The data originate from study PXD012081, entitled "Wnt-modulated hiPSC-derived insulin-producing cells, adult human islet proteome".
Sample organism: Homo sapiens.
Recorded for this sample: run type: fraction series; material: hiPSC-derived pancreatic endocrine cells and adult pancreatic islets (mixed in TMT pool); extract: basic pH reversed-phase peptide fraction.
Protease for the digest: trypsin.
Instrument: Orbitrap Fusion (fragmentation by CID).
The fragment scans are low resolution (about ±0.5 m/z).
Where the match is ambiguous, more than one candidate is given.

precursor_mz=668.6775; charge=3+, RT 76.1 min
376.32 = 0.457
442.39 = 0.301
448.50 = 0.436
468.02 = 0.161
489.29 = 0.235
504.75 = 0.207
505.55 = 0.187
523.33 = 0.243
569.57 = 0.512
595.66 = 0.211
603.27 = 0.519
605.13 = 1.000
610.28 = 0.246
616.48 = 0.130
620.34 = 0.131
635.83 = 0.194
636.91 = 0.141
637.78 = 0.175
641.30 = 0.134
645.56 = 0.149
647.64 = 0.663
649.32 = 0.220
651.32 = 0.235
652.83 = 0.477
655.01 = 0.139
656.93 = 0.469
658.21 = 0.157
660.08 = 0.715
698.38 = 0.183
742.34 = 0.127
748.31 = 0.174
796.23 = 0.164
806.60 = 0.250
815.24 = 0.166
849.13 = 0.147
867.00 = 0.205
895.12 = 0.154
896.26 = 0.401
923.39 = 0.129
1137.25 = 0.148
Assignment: [TMT6plex]-YNLQM[Oxidation]LEAEGSM[Oxidation]K[TMT6plex]
Assignment confidence: almost certain
PTMs: a TMT 6/10/11-plex tag on the N-terminus, oxidation on M5, oxidation on M12 and a TMT 6/10/11-plex tag on K13 | Error: -0.1 ppm | Share of listed intensity explained: 41% | Protein: FAD synthase (FLAD1, Q8NFF5) | Organism: Homo sapiens | Order taken from the database: N2-L3, M5-L6, E9-G10
Explained peaks: 376.32 -> y1 | 489.29 -> b2-18 | 504.75 -> b6^2 | 523.33 -> y2 | 569.57 -> b7^2 | 603.27 -> b3-17 | 605.13 -> b8^2 | 610.28 -> y3 | 620.34 -> b3 | 649.32 -> y4-18 | 748.31 -> b4 | 796.23 -> y5 | 806.60 -> y12^2 | 815.24 -> b12^2